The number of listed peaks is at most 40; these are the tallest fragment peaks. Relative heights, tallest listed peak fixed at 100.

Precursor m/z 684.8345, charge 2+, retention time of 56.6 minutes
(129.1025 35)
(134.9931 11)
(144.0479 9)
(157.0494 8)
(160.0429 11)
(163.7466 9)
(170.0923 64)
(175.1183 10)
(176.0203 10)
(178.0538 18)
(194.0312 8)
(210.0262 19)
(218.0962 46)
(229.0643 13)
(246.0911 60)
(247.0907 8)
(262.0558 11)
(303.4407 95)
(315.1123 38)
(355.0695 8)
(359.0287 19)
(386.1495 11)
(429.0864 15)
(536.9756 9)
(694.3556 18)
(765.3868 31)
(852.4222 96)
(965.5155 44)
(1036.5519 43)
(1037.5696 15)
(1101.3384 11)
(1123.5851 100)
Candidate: NMSALSASTMSLR (prob. 99%)
Mods: none; Elemental formula: C54H97N17O20S2; Calculated mass: 1367.6537 Da; Error: +0.5 ppm; Share of listed intensity explained: 57%; Bond coverage: 7 of 12; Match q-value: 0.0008; Protein's organism: Drosophila virilis; Stretches of unproven order: N1-M2, S8-L12
Peak identities: y1 at 175.1183 | y6 at 694.3556 | y7 at 765.3868 | y8 at 852.4222 | y9 at 965.5155 | y10 at 1036.5519 | y11 at 1123.5851 | b2 at 246.0911 | b2-NH3 at 229.0643 | b3-H2O at 315.1123 | b4-H2O at 386.1495 | a2 at 218.0962

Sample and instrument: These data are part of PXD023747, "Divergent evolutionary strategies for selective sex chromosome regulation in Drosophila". The sample was taken from Drosophila virilis. FLAG pull-down; on-bead trypsin digestion, reduction, alkylation, desalting; Ultimate 3000 nanoLC, 15 cm ReproSil C18-AQ column, 50-min acetonitrile gradient; Q Exactive HF, data-dependent top-10 acquisition, label-free. Proteins were subjected to digestion with trypsin. The instrument was Q Exactive HF, and the fragmentation method was HCD.